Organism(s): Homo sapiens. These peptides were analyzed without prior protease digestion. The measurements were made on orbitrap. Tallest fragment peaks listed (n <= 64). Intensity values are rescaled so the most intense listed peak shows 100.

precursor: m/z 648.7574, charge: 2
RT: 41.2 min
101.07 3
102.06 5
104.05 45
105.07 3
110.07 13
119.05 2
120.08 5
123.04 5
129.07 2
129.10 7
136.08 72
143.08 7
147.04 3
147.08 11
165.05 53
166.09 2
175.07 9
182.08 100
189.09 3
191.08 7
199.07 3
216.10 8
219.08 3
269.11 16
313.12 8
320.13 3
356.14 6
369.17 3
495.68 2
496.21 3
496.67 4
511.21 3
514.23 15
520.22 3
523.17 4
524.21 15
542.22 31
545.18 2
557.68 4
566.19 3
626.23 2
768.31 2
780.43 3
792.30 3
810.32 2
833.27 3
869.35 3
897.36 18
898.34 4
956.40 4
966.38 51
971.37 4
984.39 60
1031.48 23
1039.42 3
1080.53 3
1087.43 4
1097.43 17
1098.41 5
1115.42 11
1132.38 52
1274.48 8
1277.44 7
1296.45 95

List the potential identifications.
SSETHPEESMY
How sure: very high
Lower-ranked matches: nothing close

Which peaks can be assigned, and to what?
[(182.08, "y1"), (313.12, "y2"), (175.07, "b2"), (542.22, "b5"), (768.31, "b7"), (897.36, "b8"), (984.39, "b9"), (1115.42, "b10"), (524.21, "b5-H2O"), (966.38, "b9-H2O"), (1097.43, "b10-H2O"), (147.08, "a2"), (514.23, "a5"), (1087.43, "a10"), (191.08, "internal SM-CO"), (219.08, "internal SM"), (356.14, "internal PEE"), (102.06, "imm. E"), (104.05, "imm. M"), (110.07, "imm. H"), (136.08, "imm. Y")]

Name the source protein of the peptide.
TBC1 domain family member 16 (TBC1D16, Q8TBP0), residues 383 to 393.

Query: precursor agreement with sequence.
Compared with the calculated m/z (648.7561), the error amounts to +2.0 ppm.